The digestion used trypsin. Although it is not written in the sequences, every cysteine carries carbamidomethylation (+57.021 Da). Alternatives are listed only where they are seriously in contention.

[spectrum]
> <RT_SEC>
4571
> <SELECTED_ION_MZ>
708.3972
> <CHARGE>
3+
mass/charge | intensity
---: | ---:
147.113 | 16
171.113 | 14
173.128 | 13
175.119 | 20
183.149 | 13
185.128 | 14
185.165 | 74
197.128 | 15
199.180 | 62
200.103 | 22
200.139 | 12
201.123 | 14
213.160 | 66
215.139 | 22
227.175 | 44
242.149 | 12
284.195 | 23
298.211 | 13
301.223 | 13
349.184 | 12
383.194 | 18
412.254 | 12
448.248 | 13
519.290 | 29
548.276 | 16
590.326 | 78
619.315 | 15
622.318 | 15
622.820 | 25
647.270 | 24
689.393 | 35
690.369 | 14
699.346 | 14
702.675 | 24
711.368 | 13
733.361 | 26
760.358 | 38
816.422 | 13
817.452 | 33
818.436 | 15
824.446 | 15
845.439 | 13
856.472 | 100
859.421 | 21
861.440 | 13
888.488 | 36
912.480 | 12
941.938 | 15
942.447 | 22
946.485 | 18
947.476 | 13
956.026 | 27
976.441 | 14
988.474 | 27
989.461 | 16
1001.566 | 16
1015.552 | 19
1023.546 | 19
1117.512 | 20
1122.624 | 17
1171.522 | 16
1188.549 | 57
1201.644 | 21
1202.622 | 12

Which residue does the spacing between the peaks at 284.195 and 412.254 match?
The gap amounts to 128.059; the matching residue is glutamine (Q) at residue mass 128.059.

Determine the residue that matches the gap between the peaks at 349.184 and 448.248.
Observed 99.064, residue mass 99.068, matched to valine (V).

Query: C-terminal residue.
Arginine, R.

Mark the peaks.
171.113 = int(VA), 175.119 = y1, 185.128 = int(IA), 185.165 = a2, 197.128 = int(PV), 200.103 = int(AQ), 213.160 = b2, 242.149 = int(VAA), 284.195 = b3, 349.184 = y3, 383.194 = int(PVAN[Deamidated]), 412.254 = b4, 448.248 = y4, 519.290 = y5, 590.326 = y6, 689.393 = y7, 817.452 = y8, 856.472 = y17^2, 888.488 = y9, 956.026 = y19^2, 1001.566 = y10, 1122.624 = b11, 1201.644 = y12

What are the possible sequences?
VIAQPVAN[Deamidated]KEAIAQVAAVSSR
Reliability: 90%

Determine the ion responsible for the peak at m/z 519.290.
m/z 519.290 is y5: the last 5 residues (AVSSR), charge 1+.

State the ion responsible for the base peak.
The peak at m/z 856.472 belongs to y17^2, i.e. the last 17 residues (PVANKEAIAQVAAVSSR), charge 2+.

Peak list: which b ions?
b2, b3, b4 and b11.